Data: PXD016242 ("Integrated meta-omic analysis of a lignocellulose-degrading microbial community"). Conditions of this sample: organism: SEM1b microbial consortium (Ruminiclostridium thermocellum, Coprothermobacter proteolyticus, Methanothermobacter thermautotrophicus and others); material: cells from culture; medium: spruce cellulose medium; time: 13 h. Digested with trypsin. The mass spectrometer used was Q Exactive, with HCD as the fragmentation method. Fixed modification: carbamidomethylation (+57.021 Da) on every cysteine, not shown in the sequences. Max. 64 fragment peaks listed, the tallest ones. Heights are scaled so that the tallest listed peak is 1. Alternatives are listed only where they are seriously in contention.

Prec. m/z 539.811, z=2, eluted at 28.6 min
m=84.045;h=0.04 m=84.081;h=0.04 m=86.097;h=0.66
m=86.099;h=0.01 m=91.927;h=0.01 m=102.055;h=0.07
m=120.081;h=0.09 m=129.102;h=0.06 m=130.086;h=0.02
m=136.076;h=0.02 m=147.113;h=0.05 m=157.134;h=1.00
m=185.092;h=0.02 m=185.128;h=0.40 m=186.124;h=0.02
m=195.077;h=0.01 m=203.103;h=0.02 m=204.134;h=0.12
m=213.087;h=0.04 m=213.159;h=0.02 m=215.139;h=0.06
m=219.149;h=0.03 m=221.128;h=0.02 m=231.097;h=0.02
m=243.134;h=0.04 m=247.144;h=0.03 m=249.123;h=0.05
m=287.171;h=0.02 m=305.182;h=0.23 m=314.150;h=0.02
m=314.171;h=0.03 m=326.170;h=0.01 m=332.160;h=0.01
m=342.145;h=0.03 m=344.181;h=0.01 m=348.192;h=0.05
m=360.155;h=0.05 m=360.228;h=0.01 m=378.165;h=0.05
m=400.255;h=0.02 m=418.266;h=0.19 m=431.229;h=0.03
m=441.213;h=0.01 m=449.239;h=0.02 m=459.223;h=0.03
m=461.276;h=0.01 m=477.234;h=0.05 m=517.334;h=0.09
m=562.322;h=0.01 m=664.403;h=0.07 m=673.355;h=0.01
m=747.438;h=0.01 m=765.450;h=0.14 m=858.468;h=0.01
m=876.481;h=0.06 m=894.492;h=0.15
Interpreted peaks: y1 147.113, y2 204.134, y3 305.182, y4 418.266, y5 517.334, y6 664.403, y7 765.450, y8 894.492, b2 185.128, b3 314.171, y1-H2O 129.102, y1-NH3 130.086, y2-H2O 186.124, y3-H2O 287.171, y4-H2O 400.255, y7-H2O 747.438, y8-H2O 876.481, a2 157.134, int. ET-CO 203.103, int. ET-H2O 213.087, int. VL 213.159, int. LT 215.139, int. FV-CO 219.149, int. TF-CO 221.128, int. ET 231.097, int. LE 243.134, int. FV 247.144, int. TF 249.123, int. LET-H2O 326.170, int. LET 344.181, int. TFV 348.192, int. ETF-H2O 360.155, int. FVL 360.228, int. ETF 378.165, int. TFVL 461.276, int. ETFV 477.234, immonium E-H2O 84.045, immonium K-NH3 84.081, immonium L/I 86.097, immonium E 102.055, immonium F 120.081
Likeliest peptide: ALETFVLTGK - 99%
Mods: none
Calculated monoisotopic mass: 1077.6070 Da
Bonds covered: 8 of 9
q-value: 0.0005
Protein: Putative 3,4-dihydroxyphenylacetate 2,3-dioxygenase (COPRO5265_0525, B5Y7Y6)
Neutral mass: 1077.607 Da